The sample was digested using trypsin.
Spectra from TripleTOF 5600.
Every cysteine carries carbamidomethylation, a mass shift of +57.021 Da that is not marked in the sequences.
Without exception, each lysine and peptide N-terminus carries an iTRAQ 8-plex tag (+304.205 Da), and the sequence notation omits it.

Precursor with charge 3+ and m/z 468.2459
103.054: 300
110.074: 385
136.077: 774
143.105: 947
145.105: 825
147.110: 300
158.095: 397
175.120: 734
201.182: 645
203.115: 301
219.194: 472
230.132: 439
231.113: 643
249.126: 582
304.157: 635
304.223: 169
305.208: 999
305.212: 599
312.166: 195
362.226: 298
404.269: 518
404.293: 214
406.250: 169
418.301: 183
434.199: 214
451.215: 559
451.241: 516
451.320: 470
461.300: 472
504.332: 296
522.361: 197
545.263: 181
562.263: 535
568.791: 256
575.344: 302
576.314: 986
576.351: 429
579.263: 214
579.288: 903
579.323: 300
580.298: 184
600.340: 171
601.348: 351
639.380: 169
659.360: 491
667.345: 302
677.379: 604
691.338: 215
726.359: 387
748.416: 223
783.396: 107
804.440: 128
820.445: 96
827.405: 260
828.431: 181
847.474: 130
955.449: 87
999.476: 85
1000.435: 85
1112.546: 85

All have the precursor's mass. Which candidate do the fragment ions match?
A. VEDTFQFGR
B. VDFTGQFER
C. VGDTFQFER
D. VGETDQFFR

C, namely VGDTFQFER. b and y ions matched to peaks: 3 for A, 6 for B, 11 for C and 4 for D.

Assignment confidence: near certain
Annotated peaks:
- y1 +R, 175.120
- y2 +E, 304.157
- y3 +F, 451.241
- y4 +Q, 579.288
- y5 +F, 726.359
- y6 +T, 827.405
- y8 +GD, 999.476
- b1 +V, 404.269
- b2 +G, 461.300
- b3 +D, 576.314
- b4 +T, 677.379
- y1-NH3, 158.095
- y3-NH3, 434.199
- y4-NH3, 562.263
- b4-H2O, 659.360
- cleaved tag, 305.212
- y4+i, 580.298